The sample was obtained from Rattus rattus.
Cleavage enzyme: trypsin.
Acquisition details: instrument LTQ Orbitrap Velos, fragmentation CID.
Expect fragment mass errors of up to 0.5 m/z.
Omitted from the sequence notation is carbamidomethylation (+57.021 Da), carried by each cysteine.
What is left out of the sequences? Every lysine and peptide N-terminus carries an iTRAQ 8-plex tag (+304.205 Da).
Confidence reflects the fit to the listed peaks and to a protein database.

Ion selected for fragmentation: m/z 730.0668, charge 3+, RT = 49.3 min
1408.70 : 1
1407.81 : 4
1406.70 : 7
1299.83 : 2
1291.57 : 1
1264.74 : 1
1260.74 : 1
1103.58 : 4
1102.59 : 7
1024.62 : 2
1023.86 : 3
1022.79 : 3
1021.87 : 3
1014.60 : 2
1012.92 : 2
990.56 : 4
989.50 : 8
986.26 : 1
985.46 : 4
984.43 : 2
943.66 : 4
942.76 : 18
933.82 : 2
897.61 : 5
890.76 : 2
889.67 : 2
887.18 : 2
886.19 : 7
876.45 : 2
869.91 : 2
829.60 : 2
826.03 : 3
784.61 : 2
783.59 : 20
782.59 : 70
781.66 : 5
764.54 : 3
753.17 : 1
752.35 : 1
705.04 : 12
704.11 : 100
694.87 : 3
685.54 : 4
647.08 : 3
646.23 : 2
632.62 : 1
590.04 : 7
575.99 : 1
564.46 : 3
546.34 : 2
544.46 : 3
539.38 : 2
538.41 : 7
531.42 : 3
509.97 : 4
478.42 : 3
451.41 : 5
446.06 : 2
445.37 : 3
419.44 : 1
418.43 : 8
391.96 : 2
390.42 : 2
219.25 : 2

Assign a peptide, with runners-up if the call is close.
ILSRDECIDPFSK
Estimated confidence: almost certain, 99%

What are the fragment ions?
m/z 704.11: b9(2+)
m/z 782.59: y4
m/z 783.59: y4 M+1
m/z 418.43: b1
m/z 590.04: b7(2+)
m/z 1406.70: b9
m/z 886.19: y12(2+)
m/z 538.41: y2
m/z 451.41: y1
m/z 897.61: y5
m/z 509.97: b6(2+)
m/z 1407.81: b9 M+1
m/z 685.54: y3
m/z 445.37: b5(2+)
m/z 531.42: b2
m/z 826.03: b11(2+)
m/z 764.54: y4-H2O
m/z 889.67: b5
m/z 391.96: y4(2+)
m/z 539.38: y2 M+1
m/z 390.42: a1
m/z 890.76: b5 M+1
m/z 1299.83: y8
m/z 419.44: b1 M+1